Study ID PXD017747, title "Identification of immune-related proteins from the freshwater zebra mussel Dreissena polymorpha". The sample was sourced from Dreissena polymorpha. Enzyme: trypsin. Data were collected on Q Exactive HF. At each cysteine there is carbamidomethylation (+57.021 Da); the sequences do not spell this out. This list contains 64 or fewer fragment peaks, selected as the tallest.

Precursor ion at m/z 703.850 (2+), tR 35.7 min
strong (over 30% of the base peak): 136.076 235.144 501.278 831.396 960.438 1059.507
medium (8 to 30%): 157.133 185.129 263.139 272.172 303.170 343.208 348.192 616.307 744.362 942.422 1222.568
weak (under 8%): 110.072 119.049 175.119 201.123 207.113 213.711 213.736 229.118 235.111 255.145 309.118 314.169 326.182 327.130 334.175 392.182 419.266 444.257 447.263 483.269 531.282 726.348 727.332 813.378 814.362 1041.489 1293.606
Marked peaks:
y_1 +R	175.12
y_2 +P	272.17
y_3 +A	343.21
y_4 +T	444.26
y_5 +G	501.28
y_6 +D	616.31
y_7 +Q	744.36
y_8 +S	831.40
y_9 +E	960.44
y_10 +V	1059.51
y_11 +Y	1222.57
y_12 +A	1293.61
b_2 +LA	185.13
b_3 +Y	348.19
b_4 +V	447.26
y_2-17	255.15
y_3-17	326.18
y_5-18	483.27
y_7-18	726.35
y_7-17	727.33
y_8-18	813.38
y_8-17	814.36
y_9-18	942.42
y_10-18	1041.49
a_2	157.13
a_4	419.27
internal-VE-28	201.12
internal-VE	229.12
internal-YV-28	235.14
internal-YV	263.14
internal-AYV	334.18
internal-YVE	392.18
Y immonium	136.08
Assignment: LAYVESQDGTAPR (confidence 99%)
Modifications: none
Chemical formula: C60H95N17O22
Monoisotopic mass: 1405.6838 Da
Bonds covered: 12 of 12
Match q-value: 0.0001
Source protein: Uncharacterized protein (DPMN_163179, A0A9D4ERL0)
Position in protein: 61-73
Species: Dreissena polymorpha
Measured neutral mass: 1405.685 Da
Residues whose order the peaks leave open: none